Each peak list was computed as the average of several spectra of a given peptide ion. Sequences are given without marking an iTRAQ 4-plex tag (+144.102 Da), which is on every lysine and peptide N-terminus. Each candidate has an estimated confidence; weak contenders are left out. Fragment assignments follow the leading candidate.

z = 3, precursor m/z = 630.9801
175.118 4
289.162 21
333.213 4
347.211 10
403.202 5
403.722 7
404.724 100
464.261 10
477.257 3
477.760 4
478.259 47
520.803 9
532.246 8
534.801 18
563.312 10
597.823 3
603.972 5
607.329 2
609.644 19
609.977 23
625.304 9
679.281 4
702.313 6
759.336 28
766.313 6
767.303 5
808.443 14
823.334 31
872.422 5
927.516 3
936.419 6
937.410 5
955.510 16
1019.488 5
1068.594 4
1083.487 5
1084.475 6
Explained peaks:
ion	m/z
y1 +R	175.12
y2 +N	289.16
y3 +N	403.20
y4 +E	532.25
y5 +M(+15.99)	679.28
y6 +S	766.31
y7 +G	823.33
y8 +L	936.42
y9 +F	1083.49
b3 2+ +KFE	347.21
b4 +D	808.44
b4 2+	404.72
b5 +F	955.51
b5 2+	478.26
b6 +L	1068.59
b6 2+	534.80
b7 2+ +G	563.31
y6-CH4SO	702.31
y7-CH4SO	759.34
y8-CH4SO	872.42
y9-CH4SO	1019.49
b8-H2O 2+	597.82
a5	927.52
prec-CH4SO 3+	609.64
prec-NH3 3+	625.30
prec-CH4SO 3+ isotope	609.98
y8 isotope	937.41
y9 isotope	1084.48
Matches:
- KFEDFLGSM(+15.99)ENNR (almost certain)
Modifications: oxidation on M9; Molecular formula: C76[13C]6H127N21[15N]2O26S; Intensity explained: 90%; Backbone bonds with an ion: 10 of 12

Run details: In terms of species, the sample is from Plasmodium falciparum. Spectra were acquired by HCD fragmentation.